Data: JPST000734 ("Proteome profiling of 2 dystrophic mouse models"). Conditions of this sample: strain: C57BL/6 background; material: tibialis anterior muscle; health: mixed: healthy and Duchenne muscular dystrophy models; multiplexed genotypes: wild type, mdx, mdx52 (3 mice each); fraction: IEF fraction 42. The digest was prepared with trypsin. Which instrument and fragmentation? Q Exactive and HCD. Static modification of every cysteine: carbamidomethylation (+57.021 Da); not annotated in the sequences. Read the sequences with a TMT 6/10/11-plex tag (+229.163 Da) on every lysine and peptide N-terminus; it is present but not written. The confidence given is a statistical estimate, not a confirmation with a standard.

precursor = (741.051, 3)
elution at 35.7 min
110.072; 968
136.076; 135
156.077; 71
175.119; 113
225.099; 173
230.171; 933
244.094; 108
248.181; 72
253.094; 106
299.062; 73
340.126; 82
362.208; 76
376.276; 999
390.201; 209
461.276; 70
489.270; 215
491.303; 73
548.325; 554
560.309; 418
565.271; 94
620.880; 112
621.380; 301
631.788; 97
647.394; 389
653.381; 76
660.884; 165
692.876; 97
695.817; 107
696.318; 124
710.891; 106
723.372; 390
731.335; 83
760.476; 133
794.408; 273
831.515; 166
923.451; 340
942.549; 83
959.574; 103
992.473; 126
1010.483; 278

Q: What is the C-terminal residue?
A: That is lysine (K).

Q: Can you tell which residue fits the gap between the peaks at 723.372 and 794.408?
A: The gap equals 71.036 and corresponds to alanine (A), which has a residue mass of 71.037.

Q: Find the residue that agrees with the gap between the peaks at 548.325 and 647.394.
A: The gap equals 99.069 and corresponds to valine (V), which has a residue mass of 99.068.

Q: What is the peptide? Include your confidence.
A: CVAYAESHDQALVGDK (0.99)

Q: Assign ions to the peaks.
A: {"110.072": "Imm-H", "136.076": "Imm-Y", "225.099": "internal-SH", "230.171": "tag ion", "244.094": "internal-DQ", "253.094": "internal-HD", "340.126": "internal-SHD", "362.208": "a1", "376.276": "y1", "390.201": "b1", "461.276": "a2", "489.270": "b2", "491.303": "y2", "548.325": "y3", "560.309": "b3", "565.271": "b8-H2O^2", "631.788": "b9^2", "647.394": "y4", "695.817": "b10^2", "696.318": "b10^2 isotope", "723.372": "b4", "731.335": "b11^2", "760.476": "y5", "794.408": "b5", "831.515": "y6", "923.451": "b6", "942.549": "y7-NH3", "959.574": "y7", "992.473": "b7-H2O", "1010.483": "b7"}

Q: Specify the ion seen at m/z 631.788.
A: The ion observed at m/z 631.788 is b9^2. It represents the first 9 residues (CVAYAESHD), charge 2+.

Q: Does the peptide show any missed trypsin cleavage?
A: The peptide contains none.

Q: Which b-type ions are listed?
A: b1, b2, b3, b4, b5, b6, b7, b9, b10 and b11.